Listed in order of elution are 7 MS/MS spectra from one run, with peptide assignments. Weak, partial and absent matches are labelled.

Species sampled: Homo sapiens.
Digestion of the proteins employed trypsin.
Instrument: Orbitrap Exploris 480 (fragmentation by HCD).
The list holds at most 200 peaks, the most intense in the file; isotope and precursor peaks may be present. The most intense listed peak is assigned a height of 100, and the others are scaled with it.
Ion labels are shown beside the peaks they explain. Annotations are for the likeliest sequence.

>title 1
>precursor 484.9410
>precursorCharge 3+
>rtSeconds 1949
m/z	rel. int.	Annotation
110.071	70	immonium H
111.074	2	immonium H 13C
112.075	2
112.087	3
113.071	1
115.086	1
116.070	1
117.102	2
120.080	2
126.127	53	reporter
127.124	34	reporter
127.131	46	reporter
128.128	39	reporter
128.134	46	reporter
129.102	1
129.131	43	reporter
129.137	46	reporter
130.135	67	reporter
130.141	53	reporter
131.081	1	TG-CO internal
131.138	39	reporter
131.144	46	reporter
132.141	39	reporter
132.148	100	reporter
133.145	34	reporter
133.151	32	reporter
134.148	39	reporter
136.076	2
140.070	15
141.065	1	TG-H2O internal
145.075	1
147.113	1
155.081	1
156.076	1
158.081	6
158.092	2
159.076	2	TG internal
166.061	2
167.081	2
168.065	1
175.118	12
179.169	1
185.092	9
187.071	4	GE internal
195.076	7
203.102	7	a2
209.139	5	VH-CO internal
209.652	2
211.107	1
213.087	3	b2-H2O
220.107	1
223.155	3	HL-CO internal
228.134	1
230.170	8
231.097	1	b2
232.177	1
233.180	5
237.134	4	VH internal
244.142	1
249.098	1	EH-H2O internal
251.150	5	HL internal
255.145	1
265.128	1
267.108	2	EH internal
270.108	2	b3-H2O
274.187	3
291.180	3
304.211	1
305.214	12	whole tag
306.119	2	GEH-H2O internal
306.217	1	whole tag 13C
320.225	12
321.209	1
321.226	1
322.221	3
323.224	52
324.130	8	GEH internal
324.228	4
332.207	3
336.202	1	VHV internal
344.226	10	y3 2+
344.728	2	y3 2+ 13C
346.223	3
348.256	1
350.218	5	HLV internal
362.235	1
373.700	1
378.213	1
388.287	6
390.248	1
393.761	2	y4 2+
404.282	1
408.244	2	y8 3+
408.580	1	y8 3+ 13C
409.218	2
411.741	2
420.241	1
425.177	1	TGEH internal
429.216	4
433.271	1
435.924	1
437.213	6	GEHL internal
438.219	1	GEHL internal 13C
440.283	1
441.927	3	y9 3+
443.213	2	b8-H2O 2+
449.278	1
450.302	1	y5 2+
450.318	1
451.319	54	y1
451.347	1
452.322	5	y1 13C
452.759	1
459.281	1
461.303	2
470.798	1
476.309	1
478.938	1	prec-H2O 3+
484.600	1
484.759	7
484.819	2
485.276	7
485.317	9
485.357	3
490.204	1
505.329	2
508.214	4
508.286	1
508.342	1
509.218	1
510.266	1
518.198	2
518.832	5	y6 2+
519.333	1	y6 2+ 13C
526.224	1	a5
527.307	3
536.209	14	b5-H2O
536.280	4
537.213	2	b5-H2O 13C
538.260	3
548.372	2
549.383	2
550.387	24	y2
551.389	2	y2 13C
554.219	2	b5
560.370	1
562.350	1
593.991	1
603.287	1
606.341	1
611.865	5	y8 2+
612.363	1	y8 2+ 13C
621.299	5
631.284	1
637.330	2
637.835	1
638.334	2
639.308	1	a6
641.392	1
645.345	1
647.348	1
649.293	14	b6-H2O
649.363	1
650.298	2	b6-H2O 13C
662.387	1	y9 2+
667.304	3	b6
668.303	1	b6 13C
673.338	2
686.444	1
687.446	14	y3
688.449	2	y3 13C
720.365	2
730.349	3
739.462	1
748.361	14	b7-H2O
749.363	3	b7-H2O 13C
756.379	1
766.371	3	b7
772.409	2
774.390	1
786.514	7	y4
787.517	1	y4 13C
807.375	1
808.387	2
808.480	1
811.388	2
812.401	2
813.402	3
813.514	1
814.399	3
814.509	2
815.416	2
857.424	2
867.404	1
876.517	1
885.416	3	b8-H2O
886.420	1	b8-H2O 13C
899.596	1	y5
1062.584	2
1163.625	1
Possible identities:
1. ETGEHLVHVK(tmtpro) [99%]
Modifications: a TMTpro tag on K10 | Backbone bonds with an ion: 8 of 9 | Order taken from the database: G3-E4

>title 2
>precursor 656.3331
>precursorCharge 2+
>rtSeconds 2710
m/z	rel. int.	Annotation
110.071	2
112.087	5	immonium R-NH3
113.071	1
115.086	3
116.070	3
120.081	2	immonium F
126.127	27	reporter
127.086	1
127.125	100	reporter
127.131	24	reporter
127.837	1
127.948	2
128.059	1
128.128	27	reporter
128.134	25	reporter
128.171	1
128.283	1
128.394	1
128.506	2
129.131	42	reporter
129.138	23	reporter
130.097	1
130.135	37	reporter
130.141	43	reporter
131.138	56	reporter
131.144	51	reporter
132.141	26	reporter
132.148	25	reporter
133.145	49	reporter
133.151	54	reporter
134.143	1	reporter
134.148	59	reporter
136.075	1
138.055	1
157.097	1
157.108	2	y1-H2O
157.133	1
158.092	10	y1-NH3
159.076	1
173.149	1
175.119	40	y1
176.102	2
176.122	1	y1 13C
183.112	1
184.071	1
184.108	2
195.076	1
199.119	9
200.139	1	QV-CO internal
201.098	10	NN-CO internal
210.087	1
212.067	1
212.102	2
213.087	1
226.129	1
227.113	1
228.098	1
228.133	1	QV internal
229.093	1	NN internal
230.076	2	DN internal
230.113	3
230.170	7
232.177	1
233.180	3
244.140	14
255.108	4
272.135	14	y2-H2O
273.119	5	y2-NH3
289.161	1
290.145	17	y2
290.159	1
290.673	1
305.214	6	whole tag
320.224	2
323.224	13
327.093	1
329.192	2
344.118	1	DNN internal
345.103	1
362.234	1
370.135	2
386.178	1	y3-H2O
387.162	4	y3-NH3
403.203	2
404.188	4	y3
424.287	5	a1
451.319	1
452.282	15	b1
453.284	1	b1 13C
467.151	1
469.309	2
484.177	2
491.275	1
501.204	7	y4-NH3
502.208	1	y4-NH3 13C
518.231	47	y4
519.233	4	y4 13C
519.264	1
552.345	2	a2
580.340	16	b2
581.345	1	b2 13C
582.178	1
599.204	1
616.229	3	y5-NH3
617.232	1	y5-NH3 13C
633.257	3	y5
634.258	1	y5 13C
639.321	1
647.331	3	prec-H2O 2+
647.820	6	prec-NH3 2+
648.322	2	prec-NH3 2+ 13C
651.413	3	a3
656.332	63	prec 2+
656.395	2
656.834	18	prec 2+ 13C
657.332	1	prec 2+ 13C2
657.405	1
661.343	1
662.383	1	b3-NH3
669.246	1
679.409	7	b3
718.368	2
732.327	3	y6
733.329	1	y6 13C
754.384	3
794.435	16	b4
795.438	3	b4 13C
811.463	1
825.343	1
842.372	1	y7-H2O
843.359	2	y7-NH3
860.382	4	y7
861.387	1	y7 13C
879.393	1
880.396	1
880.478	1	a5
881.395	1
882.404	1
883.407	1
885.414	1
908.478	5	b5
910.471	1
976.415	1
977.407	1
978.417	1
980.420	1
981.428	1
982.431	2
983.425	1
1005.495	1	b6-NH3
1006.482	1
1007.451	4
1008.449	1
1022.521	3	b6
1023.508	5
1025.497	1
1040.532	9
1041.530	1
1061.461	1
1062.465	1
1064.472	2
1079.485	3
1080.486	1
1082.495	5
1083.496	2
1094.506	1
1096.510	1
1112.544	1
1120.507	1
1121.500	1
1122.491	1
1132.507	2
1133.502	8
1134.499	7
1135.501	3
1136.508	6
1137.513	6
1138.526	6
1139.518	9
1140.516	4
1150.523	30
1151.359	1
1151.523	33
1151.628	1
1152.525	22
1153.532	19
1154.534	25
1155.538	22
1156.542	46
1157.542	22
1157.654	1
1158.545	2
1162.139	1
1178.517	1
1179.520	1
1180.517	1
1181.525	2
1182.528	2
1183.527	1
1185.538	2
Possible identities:
1. (tmtpro)-FQVDNNN(deam)R [98%]
Modifications: a TMTpro tag on the N-terminus and deamidation on N7 | Backbone bonds with an ion: 7 of 7 | Order taken from the database: none

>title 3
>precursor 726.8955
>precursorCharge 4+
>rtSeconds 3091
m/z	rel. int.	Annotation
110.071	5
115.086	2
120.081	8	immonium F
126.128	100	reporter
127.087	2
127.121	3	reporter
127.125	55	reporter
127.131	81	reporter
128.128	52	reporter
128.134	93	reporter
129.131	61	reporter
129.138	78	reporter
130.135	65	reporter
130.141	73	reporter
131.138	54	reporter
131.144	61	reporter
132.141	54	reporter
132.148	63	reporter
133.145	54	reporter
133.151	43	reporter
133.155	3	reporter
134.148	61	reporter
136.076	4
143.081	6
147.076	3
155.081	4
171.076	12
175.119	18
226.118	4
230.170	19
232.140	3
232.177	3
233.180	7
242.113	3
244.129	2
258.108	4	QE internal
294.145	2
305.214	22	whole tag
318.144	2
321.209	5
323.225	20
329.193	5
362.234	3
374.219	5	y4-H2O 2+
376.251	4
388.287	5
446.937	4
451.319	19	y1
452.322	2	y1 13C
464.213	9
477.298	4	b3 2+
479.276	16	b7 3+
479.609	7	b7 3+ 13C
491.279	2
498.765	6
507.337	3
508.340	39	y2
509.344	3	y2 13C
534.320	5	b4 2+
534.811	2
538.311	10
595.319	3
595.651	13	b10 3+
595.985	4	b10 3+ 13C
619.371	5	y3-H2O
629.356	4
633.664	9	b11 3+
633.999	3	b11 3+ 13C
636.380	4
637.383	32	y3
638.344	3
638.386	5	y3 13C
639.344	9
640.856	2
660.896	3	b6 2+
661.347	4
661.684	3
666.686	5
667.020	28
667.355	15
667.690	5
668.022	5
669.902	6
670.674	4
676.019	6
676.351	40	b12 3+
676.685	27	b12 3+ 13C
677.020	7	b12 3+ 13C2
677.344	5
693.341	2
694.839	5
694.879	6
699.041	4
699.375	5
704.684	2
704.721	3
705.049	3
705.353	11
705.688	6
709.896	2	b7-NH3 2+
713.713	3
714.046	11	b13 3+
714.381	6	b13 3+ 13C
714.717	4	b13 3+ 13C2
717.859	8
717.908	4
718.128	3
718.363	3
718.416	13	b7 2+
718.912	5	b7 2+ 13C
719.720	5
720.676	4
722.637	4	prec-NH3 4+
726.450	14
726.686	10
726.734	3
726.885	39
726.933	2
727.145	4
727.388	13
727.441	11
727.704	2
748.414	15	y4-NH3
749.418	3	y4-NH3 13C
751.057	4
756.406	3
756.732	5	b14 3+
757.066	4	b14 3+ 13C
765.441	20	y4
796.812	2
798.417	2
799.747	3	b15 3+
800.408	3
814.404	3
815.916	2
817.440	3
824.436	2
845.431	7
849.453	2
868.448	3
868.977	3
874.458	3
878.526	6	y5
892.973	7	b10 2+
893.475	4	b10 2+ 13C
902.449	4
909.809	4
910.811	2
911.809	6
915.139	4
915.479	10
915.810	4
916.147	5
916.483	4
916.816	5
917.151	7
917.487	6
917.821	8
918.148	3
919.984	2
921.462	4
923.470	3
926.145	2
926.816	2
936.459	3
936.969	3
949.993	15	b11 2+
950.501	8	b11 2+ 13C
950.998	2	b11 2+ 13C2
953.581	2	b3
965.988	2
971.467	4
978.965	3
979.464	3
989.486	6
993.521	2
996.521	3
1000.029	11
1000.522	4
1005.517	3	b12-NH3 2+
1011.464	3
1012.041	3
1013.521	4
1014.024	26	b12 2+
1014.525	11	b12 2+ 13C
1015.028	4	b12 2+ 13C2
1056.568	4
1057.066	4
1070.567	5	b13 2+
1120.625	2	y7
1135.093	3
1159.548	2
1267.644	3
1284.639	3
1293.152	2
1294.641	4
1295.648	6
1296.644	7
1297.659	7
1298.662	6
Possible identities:
1. (tmtpro)-SK(tmtpro)ENPRN(deam)FSDNQLQEGK(tmtpro) [95%]
Modifications: a TMTpro tag on the N-terminus, a TMTpro tag on K2, deamidation on N7 and a TMTpro tag on K17 | Backbone bonds with an ion: 11 of 16 | Order taken from the database: S1-E3, P5-R6, F8-D10

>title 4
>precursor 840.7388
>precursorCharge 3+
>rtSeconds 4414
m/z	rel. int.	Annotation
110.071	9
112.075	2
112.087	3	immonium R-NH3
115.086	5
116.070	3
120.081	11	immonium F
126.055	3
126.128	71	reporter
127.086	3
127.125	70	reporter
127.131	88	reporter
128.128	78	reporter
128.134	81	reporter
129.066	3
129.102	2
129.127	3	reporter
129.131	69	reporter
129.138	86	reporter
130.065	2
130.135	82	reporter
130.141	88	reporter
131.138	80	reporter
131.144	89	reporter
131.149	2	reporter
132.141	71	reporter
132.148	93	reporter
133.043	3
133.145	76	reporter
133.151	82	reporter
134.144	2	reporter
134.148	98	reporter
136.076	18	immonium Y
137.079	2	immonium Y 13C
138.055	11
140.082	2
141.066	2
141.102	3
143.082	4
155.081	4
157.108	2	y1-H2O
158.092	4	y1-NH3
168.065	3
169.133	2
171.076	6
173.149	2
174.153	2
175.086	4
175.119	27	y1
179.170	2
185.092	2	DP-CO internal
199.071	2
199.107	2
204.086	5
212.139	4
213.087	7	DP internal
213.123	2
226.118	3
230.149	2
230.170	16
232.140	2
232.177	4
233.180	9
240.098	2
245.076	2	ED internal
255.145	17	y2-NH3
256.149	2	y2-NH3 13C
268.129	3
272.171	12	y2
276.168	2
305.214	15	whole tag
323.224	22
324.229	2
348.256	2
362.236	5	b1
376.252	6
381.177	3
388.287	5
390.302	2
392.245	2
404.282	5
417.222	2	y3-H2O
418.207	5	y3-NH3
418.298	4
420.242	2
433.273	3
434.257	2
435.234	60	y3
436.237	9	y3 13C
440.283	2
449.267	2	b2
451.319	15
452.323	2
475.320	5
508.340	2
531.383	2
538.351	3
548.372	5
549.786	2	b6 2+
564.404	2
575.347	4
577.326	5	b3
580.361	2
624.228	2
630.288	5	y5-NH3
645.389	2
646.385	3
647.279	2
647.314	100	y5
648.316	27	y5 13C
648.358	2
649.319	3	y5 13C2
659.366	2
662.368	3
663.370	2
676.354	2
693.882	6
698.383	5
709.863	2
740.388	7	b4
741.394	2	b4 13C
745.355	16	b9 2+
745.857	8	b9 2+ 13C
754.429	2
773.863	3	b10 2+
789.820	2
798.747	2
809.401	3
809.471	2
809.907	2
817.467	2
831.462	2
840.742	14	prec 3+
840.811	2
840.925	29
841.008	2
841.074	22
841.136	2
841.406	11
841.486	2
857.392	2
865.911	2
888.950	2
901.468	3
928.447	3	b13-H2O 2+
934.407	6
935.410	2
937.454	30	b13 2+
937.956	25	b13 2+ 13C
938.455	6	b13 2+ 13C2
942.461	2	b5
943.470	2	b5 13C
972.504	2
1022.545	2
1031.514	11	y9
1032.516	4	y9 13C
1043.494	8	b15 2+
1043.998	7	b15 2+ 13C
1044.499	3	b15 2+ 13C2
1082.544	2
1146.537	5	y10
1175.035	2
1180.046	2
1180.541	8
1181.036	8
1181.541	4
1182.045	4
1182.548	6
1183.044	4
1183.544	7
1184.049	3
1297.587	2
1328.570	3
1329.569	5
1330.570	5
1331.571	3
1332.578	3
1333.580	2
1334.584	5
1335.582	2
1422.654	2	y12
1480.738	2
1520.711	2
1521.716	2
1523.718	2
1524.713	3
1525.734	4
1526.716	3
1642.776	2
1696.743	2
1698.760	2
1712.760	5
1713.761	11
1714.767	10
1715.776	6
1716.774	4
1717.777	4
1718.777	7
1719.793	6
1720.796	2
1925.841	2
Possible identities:
1. (tmtpro)-GSQYW(ox)RFEDGVLDPDYPR [90%]
Modifications: a TMTpro tag on the N-terminus and oxidation on W5 | Backbone bonds with an ion: 13 of 17 | Order taken from the database: F7-E8, V11-D13, P14-D15

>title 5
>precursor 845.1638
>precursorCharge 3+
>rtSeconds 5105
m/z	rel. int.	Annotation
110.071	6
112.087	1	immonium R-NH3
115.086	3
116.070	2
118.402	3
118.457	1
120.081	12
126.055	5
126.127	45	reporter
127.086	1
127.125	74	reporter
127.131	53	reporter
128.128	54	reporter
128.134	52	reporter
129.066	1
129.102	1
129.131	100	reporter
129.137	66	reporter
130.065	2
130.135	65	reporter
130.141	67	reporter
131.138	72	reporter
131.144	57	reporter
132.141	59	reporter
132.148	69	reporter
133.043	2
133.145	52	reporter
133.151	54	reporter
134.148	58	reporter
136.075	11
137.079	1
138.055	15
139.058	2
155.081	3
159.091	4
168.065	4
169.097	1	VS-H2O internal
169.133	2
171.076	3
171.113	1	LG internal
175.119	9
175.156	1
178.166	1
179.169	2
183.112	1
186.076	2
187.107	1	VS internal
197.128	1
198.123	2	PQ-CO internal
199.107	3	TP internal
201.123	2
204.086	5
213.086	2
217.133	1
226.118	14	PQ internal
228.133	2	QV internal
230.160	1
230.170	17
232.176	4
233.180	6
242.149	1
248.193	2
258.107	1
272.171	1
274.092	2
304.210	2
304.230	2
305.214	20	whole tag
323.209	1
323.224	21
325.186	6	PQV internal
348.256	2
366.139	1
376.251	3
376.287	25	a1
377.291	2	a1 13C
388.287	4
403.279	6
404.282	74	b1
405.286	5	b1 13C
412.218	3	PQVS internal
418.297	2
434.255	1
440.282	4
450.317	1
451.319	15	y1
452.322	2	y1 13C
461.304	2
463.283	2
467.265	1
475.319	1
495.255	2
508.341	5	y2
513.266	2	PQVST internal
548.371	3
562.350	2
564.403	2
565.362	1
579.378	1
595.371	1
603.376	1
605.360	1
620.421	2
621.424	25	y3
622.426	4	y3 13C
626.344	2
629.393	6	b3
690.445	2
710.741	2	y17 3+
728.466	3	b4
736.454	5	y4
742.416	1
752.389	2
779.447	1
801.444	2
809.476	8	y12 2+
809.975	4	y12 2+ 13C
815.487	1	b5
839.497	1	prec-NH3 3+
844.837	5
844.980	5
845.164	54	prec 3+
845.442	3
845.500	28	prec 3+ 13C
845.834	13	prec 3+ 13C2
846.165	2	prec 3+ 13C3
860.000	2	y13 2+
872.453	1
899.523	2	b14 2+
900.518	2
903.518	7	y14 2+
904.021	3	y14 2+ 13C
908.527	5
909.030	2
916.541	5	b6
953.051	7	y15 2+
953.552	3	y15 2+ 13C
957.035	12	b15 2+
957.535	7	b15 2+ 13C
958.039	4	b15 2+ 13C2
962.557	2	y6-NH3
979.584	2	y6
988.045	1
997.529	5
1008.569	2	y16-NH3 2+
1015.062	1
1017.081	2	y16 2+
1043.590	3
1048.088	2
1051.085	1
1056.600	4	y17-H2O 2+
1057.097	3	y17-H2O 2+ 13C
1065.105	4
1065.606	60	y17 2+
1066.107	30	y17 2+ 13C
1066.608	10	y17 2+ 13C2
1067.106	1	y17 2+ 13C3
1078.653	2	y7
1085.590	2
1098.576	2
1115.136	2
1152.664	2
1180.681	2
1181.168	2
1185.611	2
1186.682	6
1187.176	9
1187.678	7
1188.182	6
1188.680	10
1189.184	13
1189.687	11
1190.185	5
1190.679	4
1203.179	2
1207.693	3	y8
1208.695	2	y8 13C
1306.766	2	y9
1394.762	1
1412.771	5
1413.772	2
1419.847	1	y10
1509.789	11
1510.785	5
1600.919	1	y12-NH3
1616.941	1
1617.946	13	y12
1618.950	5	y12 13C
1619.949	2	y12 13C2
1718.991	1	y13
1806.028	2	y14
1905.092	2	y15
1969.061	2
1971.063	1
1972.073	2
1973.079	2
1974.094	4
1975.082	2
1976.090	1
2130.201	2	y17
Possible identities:
1. (tmtpro)-VPQVSTPTLVEVSRN(deam)LGK(tmtpro) [99%]
Modifications: a TMTpro tag on the N-terminus, deamidation on N15 and a TMTpro tag on K18 | Backbone bonds with an ion: 15 of 17 | Order taken from the database: P7-T8, S13-R14

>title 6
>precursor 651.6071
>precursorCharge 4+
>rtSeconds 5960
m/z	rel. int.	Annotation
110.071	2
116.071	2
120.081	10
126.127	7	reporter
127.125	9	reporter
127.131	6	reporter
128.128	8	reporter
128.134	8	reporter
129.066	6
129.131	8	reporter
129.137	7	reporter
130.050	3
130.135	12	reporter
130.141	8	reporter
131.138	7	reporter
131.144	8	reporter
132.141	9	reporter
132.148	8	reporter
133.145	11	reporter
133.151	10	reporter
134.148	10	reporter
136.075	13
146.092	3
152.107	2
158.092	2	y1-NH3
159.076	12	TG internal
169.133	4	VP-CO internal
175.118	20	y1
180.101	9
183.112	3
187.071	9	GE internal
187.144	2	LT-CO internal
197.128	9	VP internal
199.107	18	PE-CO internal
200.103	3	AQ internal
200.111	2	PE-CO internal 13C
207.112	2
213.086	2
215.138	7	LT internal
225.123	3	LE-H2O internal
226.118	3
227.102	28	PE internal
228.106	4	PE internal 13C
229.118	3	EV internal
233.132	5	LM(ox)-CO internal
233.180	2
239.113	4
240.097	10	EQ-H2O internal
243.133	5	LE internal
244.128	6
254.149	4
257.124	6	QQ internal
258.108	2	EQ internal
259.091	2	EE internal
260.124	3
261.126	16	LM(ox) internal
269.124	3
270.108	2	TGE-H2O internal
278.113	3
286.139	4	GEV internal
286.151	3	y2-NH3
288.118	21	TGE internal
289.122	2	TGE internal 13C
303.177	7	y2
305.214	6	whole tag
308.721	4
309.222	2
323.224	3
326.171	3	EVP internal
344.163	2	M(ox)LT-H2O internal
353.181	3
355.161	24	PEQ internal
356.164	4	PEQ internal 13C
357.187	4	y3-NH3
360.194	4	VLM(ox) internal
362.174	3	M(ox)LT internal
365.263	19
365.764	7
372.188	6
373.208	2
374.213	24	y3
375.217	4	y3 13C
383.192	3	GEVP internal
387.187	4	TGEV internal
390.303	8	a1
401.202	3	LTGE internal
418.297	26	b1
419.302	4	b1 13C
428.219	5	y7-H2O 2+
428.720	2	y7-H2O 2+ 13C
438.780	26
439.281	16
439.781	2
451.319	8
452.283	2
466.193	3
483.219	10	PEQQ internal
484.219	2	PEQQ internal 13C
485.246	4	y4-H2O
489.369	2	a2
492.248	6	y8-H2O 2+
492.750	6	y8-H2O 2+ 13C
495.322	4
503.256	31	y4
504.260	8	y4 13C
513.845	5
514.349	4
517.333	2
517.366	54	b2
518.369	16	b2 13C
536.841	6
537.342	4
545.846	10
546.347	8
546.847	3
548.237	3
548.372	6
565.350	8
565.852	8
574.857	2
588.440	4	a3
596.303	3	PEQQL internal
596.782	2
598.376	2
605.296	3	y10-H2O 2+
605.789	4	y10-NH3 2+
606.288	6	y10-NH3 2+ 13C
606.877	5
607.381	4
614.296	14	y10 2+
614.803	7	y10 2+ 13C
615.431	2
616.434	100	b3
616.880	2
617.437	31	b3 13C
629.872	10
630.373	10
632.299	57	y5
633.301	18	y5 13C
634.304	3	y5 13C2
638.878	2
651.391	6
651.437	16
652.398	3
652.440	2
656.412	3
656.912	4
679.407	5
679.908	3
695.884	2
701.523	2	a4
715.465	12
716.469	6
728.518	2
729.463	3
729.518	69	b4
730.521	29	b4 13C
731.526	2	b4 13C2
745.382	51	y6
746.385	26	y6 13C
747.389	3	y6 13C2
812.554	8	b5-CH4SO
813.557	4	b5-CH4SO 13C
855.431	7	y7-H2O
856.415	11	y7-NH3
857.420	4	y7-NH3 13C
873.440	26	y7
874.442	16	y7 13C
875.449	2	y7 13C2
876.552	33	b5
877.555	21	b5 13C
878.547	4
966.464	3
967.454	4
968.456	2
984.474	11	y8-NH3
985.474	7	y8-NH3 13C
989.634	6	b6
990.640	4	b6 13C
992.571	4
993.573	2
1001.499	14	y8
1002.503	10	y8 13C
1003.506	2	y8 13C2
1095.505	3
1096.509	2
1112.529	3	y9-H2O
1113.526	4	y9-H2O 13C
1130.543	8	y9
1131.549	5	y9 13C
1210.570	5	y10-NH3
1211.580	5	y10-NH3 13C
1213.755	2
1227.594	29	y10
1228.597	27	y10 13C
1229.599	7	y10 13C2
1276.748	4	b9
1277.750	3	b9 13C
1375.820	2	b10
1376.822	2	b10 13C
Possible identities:
1. (tmtpro)-IVVLM(ox)LTGEVPEQQLEEAQR at M+1 [99%]
Modifications: a TMTpro tag on the N-terminus and oxidation on M5 | Backbone bonds with an ion: 17 of 19 | Order taken from the database: T7-E9

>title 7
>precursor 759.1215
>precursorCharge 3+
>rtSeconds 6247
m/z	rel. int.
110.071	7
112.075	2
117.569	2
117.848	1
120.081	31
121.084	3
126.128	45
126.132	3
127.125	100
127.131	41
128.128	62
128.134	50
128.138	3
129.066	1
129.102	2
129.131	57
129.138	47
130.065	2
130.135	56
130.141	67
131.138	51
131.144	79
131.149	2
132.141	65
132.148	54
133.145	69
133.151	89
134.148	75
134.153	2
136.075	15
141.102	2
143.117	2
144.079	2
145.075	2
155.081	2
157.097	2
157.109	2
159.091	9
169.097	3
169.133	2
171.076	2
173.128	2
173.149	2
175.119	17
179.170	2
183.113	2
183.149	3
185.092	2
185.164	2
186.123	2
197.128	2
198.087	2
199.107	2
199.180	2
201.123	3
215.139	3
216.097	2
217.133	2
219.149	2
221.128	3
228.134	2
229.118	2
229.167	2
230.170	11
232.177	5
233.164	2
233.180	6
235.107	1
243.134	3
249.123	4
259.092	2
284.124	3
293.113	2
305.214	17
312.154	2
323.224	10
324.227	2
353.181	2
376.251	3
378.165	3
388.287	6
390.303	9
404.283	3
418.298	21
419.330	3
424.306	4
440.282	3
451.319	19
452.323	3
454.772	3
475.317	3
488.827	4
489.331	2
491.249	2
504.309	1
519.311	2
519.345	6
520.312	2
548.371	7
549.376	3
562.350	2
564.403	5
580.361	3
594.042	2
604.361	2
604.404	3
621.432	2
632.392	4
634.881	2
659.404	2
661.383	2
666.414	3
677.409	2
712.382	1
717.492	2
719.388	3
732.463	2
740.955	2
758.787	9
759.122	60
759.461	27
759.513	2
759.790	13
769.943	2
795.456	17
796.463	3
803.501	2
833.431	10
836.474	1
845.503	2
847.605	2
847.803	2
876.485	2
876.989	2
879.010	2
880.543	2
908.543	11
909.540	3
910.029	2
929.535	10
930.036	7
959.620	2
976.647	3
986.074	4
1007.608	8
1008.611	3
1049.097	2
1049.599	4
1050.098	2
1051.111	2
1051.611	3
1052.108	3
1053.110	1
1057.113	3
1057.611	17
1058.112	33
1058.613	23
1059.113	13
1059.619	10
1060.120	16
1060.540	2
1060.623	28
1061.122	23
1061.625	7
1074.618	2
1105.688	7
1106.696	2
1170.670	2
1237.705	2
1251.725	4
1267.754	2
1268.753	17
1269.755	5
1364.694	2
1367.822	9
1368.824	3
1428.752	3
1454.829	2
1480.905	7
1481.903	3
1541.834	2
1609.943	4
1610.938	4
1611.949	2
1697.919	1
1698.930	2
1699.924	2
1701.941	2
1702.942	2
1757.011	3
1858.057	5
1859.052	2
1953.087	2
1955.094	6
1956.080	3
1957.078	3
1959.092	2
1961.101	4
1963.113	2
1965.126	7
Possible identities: no peptide assigned